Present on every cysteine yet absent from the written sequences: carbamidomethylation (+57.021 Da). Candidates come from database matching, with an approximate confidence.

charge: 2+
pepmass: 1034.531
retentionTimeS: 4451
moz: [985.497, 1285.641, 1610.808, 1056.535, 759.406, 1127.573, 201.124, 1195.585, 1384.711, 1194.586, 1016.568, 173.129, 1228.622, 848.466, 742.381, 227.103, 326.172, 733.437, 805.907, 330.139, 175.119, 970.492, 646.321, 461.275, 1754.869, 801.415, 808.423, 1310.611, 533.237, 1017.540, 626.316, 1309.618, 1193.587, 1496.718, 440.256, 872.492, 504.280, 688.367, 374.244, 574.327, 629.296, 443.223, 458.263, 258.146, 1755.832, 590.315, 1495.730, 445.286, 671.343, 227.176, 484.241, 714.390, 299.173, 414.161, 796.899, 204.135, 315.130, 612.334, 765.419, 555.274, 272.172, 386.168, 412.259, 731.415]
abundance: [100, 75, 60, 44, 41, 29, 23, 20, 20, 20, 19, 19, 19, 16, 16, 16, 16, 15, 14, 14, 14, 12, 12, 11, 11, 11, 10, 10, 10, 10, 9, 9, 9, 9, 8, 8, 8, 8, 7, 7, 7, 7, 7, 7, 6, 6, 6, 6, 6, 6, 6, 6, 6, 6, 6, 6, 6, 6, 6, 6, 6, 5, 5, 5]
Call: TVLGSPEVGTAAPSPAETVER (prob. 99%)
Intensity explained: 56% | Bond coverage: 12 of 20 | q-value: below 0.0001 | Protein match: Vesicle tethering protein Uso1/P115-like head domain-containing protein (A0A8R2R3D2) | Location: 10-30 | Species: Bombyx mori | Neutral mass: 2067.047 Da
Fragment matches: a(2)+ = 173.129, y(1)+ = 175.119, b(2)+ = 201.124, internal PE = 227.103, internal LGS = 258.146, internal PEV = 326.172, b(5)-H2O+ = 440.256, b(5)+ = 458.263, internal PEVGT = 484.241, y(4)+ = 504.280, b(8)-H2O+ = 765.419, y(16)-H2O++ = 796.899, y(7)+ = 801.415, y(16)++ = 805.907, y(9)+ = 985.497, y(10)+ = 1056.535, y(11)+ = 1127.573, y(12)+ = 1228.622, y(13)+ = 1285.641, y(14)+ = 1384.711, y(15)-NH3+ = 1496.718, y(16)+ = 1610.808, y(18)+ = 1754.869

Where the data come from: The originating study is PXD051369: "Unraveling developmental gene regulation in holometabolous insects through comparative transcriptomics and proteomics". The sample derives from Bombyx mori. Sample conditions: material: whole animal; time: pupa, day 3 post-pupation; stage: pupa. Digestion was done with trypsin. MS2 spectra: HCD, acquired on Orbitrap Exploris 480.